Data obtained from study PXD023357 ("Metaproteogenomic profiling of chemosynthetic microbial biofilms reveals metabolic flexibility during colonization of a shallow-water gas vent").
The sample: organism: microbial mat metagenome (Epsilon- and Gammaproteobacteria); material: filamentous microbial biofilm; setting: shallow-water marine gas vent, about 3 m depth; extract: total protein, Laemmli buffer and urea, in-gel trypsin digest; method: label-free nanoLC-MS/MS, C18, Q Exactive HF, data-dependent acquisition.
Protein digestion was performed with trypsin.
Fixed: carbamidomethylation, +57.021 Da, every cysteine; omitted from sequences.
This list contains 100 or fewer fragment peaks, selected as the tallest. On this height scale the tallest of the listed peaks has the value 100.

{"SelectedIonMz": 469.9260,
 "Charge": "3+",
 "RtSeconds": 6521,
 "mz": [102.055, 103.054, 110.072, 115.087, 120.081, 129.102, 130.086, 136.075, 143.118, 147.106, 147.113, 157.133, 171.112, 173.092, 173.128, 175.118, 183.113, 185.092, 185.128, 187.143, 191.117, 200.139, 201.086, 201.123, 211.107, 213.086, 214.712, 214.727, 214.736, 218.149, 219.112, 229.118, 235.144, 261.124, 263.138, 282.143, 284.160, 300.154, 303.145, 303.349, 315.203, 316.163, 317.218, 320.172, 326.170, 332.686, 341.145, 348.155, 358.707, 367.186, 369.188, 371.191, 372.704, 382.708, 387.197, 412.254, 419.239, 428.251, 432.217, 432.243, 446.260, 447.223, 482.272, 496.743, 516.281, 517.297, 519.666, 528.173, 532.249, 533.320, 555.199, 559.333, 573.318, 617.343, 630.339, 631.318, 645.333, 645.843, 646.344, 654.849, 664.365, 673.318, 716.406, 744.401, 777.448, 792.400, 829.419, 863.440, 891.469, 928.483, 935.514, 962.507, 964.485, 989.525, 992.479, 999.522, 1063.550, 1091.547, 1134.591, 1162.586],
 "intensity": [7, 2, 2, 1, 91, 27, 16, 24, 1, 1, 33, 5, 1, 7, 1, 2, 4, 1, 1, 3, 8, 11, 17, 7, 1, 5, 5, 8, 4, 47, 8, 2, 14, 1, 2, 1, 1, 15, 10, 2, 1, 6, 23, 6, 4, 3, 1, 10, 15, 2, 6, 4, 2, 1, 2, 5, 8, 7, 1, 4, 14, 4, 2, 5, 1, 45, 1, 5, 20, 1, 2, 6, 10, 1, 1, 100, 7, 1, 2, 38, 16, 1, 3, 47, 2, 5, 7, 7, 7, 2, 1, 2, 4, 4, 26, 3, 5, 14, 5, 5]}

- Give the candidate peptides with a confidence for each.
  VYRPDLFAEVAK
Confidence: high

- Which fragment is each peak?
  631.318 [b5], 120.081 [immonium F], 218.149 [y2], 744.401 [b6], 517.297 [y5], 654.849 [y11 2+], 147.113 [y1], 129.102 [y1-H2O], 136.075 [immonium Y], 317.218 [y3], 532.249 [int(YRPD)], 201.086 [int(AE)], 664.365 [y6], 130.086 [y1-NH3], 300.154 [int(AEV)], 446.260 [y4], 235.144 [a2], 1091.547 [b9], 200.139 [y2-H2O], 348.155 [int(FAE)], 573.318 [y10 2+], 419.239 [b3], 219.112 [int(FA)], 191.117 [int(FA-CO)], 428.251 [y4-H2O], 201.123 [y2-NH3], 102.055 [immonium E], 173.092 [int(AE-CO)], 891.469 [b7], 316.163 [b5 2+], 320.172 [int(YR)], 369.188 [int(RPD)], 1063.550 [a9], 213.086 [int(PD)], 989.525 [y9], 371.191 [int(AEVA)], 447.223 [int(DLFA)], 326.170 [int(PDL)], 332.686 [y6 2+], 716.406 [a6], 229.118 [int(DL)], 646.344 [y11-H2O 2+ M+1], 263.138 [b2], 372.704 [b6 2+], 777.448 [y7], 482.272 [int(RPDL)], 962.507 [b8], 645.843 [y11-H2O 2+], 282.143 [int(AEV-H2O)], 171.112 [int(VA)], 143.118 [int(VA-CO)], 673.318 [int(PDLFAE)], 185.092 [int(PD-CO)]

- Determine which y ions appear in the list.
  y1, y2, y3, y4, y5, y6, y7, y9, y10 and y11.